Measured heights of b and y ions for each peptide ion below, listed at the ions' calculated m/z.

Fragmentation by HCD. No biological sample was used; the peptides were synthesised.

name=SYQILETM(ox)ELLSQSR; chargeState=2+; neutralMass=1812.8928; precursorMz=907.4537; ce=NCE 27
n | Peak m/z | height | annotation
:--- | :--- | :--- | :---
1 | 1209.578 | 100 | y10
2 | 379.161 | 94 | b3
3 | 1322.662 | 92 | y11
4 | 477.242 | 80 | y4
5 | 1080.535 | 66 | y9
6 | 492.245 | 47 | b4
7 | 590.326 | 41 | y5
8 | 1435.746 | 35 | y12
9 | 251.103 | 24 | b2
10 | 262.151 | 23 | y2
11 | 832.452 | 23 | y7
12 | 979.488 | 23 | y8
13 | 703.410 | 20 | y6
14 | 390.210 | 19 | y3
15 | 605.329 | 18 | b5
16 | 734.372 | 10 | b6
17 | 175.119 | 9 | y1
18 | 782.406 | 9 | y13(2+)
19 | 1111.498 | 9 | b9
20 | 1224.582 | 8 | b10
21 | 835.420 | 6 | b7
22 | 718.377 | 3 | y12(2+)
23 | 982.455 | 2 | b8
END

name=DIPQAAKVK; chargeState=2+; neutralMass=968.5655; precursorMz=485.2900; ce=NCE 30
n | Peak m/z | height | annotation
:--- | :--- | :--- | :---
1 | 371.235 | 100 | y7(2+)
2 | 741.462 | 38 | y7
3 | 516.350 | 11 | y5
4 | 229.118 | 6 | b2
5 | 644.409 | 6 | y6
6 | 147.113 | 4 | y1
7 | 445.313 | 3 | y4
8 | 246.181 | 1 | y2
9 | 374.276 | 1 | y3
10 | 427.777 | 1 | y8(2+)
END

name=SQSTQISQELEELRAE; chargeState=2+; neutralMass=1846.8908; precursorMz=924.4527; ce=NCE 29
n | Peak m/z | height | annotation
:--- | :--- | :--- | :---
1 | 1203.585 | 100 | y10
2 | 216.098 | 56 | b2
3 | 1316.669 | 44 | y11
4 | 859.452 | 37 | y7
5 | 988.495 | 29 | y8
6 | 617.325 | 27 | y5
7 | 1116.553 | 26 | y9
8 | 488.283 | 25 | y4
9 | 375.199 | 21 | y3
10 | 1444.728 | 16 | y12
11 | 746.368 | 13 | y6
12 | 303.130 | 11 | b3
13 | 532.236 | 11 | b5
14 | 645.320 | 11 | b6
15 | 1545.776 | 10 | y13
16 | 1632.807 | 8 | y14
END

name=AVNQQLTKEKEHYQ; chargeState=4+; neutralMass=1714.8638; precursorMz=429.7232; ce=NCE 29
n | Peak m/z | height | annotation
:--- | :--- | :--- | :---
1 | 147.076 | 100 | y1
2 | 171.113 | 78 | b2
3 | 310.140 | 78 | y2
4 | 588.306 | 78 | y9(2+)
5 | 515.927 | 73 | y12(3+)
6 | 652.336 | 70 | y10(2+)
7 | 531.764 | 64 | y8(2+)
8 | 773.386 | 43 | y12(2+)
9 | 481.241 | 34 | y7(2+)
10 | 716.365 | 30 | y11(2+)
11 | 833.379 | 25 | y6
12 | 704.336 | 23 | y5
13 | 447.199 | 22 | y3
14 | 548.950 | 21 | y13(3+)
15 | 576.241 | 17 | y4
16 | 477.912 | 14 | y11(3+)
17 | 1062.521 | 13 | y8
18 | 413.214 | 8 | b4
19 | 417.193 | 8 | y6(2+)
20 | 541.273 | 8 | b5
21 | 961.474 | 8 | y7
22 | 1175.605 | 7 | y9
23 | 285.156 | 6 | b3
24 | 352.672 | 6 | y5(2+)
25 | 392.540 | 4 | y9(3+)
END